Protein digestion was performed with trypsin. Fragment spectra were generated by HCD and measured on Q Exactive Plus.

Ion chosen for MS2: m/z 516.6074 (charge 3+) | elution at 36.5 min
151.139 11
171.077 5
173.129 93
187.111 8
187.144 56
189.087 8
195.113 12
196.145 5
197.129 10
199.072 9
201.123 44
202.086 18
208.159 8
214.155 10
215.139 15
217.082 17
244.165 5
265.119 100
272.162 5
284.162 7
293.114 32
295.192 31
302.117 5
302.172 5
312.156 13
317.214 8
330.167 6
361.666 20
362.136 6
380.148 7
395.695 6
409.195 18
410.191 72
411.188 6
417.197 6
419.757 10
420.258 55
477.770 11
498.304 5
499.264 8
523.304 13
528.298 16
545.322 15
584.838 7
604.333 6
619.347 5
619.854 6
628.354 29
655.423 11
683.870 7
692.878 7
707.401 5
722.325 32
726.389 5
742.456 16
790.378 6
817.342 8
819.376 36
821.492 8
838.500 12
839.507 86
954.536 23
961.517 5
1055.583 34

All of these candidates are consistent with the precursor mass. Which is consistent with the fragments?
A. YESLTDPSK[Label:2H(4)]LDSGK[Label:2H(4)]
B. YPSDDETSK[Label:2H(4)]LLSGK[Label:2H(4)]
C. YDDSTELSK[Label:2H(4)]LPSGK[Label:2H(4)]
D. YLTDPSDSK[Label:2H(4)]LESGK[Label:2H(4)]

A = YESLTDPSK[Label:2H(4)]LDSGK[Label:2H(4)]. The matched b and y ions number 17 for A, 4 for B, 4 for C and 6 for D.

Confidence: firm
Assignments: 265.119: a2, 173.129: int. SL-CO, 839.507: y8, 187.144: int. LT-CO, 420.258: y8(2+), 201.123: int. SL, 1055.583: y10, 293.114: b2, 295.192: y3, 628.354: y12(2+), 954.536: y9, 217.082: int. ES, 528.298: y10(2+), 742.456: y7, 215.139: int. LT, 545.322: int. PSK[Label:2H(4)]LD, 523.304: y5, 312.156: int. ESL-H2O, 477.770: y9(2+), 151.139: y1, 655.423: y6, 197.129: int. LT-H2O, 199.072: int. ES-H2O, 317.214: int. PSK[Label:2H(4)], 821.492: y8-H2O, 208.159: y2, 189.087: int. ES-CO, 683.870: y13-H2O(2+), 584.838: y11(2+), 692.878: y13(2+), 284.162: int. SLT-H2O, 380.148: b3, 619.854: y12-H2O(2+) isotope, 362.136: b3-H2O, 417.197: int. SLTD, 330.167: int. ESL, 302.172: int. SLT, 619.347: y12-H2O(2+)